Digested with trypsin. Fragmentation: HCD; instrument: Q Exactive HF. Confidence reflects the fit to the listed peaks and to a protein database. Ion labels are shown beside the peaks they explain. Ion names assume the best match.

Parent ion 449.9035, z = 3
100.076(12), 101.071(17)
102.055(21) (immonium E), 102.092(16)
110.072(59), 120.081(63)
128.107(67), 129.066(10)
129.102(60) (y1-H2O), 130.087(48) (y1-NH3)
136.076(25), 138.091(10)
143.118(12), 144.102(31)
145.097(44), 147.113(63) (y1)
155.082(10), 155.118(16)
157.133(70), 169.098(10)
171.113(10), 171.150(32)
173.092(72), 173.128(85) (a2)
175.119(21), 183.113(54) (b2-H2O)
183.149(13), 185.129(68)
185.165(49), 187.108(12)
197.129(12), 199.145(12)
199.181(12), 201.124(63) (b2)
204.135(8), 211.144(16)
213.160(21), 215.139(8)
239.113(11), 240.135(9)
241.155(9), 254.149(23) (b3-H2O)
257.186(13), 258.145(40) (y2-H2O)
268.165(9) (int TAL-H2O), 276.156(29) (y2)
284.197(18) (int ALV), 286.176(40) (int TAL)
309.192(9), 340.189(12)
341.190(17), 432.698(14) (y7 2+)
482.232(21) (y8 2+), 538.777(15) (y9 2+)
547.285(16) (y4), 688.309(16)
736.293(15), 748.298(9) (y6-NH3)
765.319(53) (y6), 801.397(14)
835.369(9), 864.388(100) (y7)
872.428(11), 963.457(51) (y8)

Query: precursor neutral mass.
From (m/z − 1.00728) × 3 we get 1346.689 Da.

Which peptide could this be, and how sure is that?
VTALVVCDRDEK (confidence 99%)

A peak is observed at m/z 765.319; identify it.
The signal at m/z 765.319 corresponds to y6, namely the last 6 residues (CDRDEK), charge 1+.

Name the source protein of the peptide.
Uterine Lumin Expressed/locailized (ule-3, Q18947, Caenorhabditis elegans), residues 93 to 104.